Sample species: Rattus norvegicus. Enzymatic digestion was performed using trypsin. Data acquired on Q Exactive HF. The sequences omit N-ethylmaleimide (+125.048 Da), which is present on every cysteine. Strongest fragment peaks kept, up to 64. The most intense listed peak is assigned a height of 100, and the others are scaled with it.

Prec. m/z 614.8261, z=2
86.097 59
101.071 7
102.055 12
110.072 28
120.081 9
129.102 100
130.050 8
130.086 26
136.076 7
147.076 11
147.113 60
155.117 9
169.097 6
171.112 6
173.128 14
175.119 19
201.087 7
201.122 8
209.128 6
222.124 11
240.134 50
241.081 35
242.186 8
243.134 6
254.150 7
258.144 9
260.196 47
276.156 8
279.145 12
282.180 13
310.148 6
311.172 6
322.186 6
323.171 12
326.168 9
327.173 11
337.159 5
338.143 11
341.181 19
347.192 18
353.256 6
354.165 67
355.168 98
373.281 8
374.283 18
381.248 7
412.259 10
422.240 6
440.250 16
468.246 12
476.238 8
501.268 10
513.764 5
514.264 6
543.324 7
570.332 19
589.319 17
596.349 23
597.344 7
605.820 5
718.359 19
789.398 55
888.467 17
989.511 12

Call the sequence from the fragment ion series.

The neutral mass calculated from the precursor m/z 614.8261 and charge 2+ is 1227.638 Da.

From the C-terminus, the y series, with water plus one proton (19.018) as its origin:
y1 147.113: +128.095 = K
y2 276.156: +129.043 = E
y3 347.192: +71.036 = A
y4 476.238: +129.046 = E
y5 589.319: +113.081 = L/I
y6 718.359: +129.040 = E
y7 789.398: +71.039 = A
y8 888.467: +99.069 = V
y9 989.511: +101.044 = T
End of the y ladder to MH+: 239.13 = a gap (residues unknown)

b ladder, starting at 1.007 for a proton, read from the N-terminus:
b 240.134: +239.127 = a gap (residues unknown)
b 341.181: +101.047 = T
b 440.250: +99.069 = V

From these steps alone: [239.127]TVAELEAEK. Each L may be isoleucine.

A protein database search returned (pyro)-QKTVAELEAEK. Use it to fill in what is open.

239.127 = (pyro)-QK (calculated 239.127)
Whole peptide: calculated 1227.635 Da, measured 1227.638.

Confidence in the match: 99%
Fragment annotation:
y1 147.113
y2 276.156
y3 347.192
y4 476.238
y5 589.319
y6 718.359
y7 789.398
y8 888.467
y9 989.511
b2 240.134
b3 341.181
b4 440.250
y1-18 129.102
y1-17 130.086
y2-18 258.144
b2-18 222.124
b3-18 323.171
b4-18 422.240
b9-18^2 468.246
p-18^2 605.820
immonium L/I 86.097
immonium Q 101.071
immonium E 102.055